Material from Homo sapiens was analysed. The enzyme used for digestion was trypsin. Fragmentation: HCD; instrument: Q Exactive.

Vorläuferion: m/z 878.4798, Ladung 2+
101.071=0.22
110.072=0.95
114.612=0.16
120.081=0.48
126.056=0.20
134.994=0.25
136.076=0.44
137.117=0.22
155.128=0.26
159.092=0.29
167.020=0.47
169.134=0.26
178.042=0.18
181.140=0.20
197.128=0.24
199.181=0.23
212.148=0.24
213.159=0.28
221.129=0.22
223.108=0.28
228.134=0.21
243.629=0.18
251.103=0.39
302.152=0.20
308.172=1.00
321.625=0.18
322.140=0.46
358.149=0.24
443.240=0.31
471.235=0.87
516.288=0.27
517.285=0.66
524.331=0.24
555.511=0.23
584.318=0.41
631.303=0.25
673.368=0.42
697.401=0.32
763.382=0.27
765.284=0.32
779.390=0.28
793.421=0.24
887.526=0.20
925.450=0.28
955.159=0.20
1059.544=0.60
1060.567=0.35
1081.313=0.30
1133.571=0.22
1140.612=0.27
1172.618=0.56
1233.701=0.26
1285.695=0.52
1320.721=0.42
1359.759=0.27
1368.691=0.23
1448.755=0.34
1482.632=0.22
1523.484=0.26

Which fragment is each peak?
{"y1 +K(+8.01)": 155.128, "y2 +G": 212.148, "y5 +GTF": 517.285, "y7 +GV": 673.368, "y11": 1059.544, "y12 +L": 1172.618, "y15²⁺ +HYI": 793.421, "b3 +IGH": 308.172, "b4 +Y": 471.235, "b5 +I": 584.318, "b6 +L": 697.401, "b11": 1140.612, "y1-H2O": 137.117, "y4-NH3": 443.240, "int(GHY)": 358.149, "imm H": 110.072, "imm F": 120.081, "imm Y": 136.076}

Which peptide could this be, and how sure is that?
IGHYILGDTLGVGTFGK(+8.01)
Estimated confidence: firm
Alternative assignments: -